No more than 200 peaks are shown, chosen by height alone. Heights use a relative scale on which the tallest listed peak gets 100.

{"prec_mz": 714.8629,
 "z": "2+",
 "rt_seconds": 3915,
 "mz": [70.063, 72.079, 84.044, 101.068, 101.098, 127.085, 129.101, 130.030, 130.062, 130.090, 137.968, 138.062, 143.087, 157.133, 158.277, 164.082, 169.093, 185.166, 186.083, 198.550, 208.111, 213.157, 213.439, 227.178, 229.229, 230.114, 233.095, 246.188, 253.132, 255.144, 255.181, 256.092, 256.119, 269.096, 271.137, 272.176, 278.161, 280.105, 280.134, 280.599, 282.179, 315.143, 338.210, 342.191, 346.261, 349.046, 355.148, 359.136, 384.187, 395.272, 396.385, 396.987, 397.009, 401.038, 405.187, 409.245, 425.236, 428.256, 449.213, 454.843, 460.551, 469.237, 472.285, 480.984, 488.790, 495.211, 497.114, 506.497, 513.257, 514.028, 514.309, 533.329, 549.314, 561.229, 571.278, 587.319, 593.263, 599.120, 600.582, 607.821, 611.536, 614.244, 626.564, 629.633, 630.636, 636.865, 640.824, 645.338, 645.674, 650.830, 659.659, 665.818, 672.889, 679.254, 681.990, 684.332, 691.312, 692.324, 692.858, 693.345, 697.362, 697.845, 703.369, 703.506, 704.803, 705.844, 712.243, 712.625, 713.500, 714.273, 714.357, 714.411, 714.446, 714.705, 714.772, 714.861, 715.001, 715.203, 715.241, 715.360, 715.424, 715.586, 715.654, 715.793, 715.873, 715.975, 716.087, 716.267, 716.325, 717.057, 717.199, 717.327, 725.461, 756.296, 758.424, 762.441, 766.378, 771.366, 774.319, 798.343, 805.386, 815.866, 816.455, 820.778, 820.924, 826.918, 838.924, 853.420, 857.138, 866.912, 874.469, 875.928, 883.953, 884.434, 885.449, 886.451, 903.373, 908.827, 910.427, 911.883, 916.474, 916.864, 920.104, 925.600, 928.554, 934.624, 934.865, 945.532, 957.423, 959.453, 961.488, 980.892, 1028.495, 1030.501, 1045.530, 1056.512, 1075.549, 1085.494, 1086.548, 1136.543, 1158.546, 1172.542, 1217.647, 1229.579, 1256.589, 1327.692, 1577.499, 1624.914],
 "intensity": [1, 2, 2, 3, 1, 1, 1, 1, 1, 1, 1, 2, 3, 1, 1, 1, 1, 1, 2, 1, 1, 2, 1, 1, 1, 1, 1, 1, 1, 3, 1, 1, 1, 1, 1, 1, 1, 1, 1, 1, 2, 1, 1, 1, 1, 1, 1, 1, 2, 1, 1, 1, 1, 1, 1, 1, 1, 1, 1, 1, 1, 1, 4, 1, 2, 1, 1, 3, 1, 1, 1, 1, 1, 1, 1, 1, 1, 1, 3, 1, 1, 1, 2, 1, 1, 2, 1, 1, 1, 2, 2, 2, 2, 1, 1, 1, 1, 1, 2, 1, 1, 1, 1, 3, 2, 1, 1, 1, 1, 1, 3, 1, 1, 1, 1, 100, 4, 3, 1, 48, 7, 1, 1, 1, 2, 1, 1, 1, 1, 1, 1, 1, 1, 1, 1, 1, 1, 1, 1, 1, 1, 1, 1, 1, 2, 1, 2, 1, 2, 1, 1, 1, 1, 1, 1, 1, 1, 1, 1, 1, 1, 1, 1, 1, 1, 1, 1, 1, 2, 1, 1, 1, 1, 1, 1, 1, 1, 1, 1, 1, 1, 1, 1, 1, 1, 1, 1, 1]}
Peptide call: no reliable match

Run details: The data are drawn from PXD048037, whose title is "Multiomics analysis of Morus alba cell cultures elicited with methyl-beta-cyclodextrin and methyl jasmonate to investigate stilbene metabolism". The sample originates from Morus alba. Experimental condition: material: suspension culture cells; extract: total protein, phenol extraction, tryptic digest; time: 72 h. Protein digestion was performed with trypsin. Note that the data were acquired on 6550 iFunnel Q-TOF LC/MS with CID fragmentation.